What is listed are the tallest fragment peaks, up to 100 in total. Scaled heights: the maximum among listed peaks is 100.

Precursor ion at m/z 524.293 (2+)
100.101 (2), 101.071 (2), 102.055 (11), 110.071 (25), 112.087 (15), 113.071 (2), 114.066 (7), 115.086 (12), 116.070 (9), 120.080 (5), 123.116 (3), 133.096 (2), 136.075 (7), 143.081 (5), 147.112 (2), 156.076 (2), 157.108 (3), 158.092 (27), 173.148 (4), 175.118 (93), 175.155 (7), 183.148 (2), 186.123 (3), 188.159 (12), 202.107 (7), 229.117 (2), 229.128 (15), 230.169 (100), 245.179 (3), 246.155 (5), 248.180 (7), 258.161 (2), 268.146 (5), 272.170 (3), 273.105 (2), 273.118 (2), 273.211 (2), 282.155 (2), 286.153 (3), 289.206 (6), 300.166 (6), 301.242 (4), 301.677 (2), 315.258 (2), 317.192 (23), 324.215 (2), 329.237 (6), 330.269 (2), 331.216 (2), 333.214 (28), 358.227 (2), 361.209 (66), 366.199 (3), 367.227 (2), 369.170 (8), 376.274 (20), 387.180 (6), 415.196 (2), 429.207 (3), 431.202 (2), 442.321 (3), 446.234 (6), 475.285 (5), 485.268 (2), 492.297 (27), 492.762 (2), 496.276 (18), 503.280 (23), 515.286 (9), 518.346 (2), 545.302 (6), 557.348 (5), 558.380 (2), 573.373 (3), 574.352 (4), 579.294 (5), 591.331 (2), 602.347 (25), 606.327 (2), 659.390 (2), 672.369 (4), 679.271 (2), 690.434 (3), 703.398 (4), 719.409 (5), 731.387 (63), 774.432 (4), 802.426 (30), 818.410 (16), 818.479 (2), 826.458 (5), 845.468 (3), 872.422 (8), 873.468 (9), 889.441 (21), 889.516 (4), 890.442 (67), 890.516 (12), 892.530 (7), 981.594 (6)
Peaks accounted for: {"175.118": "y1", "246.155": "y2", "317.192": "y3", "446.234": "y4", "545.302": "y5", "503.280": "b2", "602.347": "b3", "731.387": "b4", "802.426": "b5", "873.468": "b6", "157.108": "y1-H2O", "158.092": "y1-NH3", "229.128": "y2-NH3", "300.166": "y3-NH3", "429.207": "y4-NH3", "485.268": "b2-H2O", "289.206": "a1", "475.285": "a2", "574.352": "a3", "703.398": "a4", "774.432": "a5", "845.468": "a6", "515.286": "prec-H2O++", "415.196": "int(WVE)", "102.055": "immonium E", "112.087": "immonium R-NH3", "230.169": "cleaved tag"}
Peptide: [TMT6plex]-SWVEAAR, 0.99
Modified residues: a TMT 6/10/11-plex tag on the N-terminus
Share of listed intensity explained: 48%
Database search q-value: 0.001
Protein match: GDP-Man:Man(3)GlcNAc(2)-PP-Dol alpha-1,2-mannosyltransferase (NEMVEDRAFT_v1g124985, A7SNN8)
Location: 82-88
Order not shown by the fragments: S1-W2

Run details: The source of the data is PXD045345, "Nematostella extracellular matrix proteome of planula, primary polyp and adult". The sample under study is from Nematostella vectensis. Recorded for this sample: material: decellularized mesoglea (extracellular matrix). Proteolytic enzyme: trypsin. Data were collected on Q Exactive.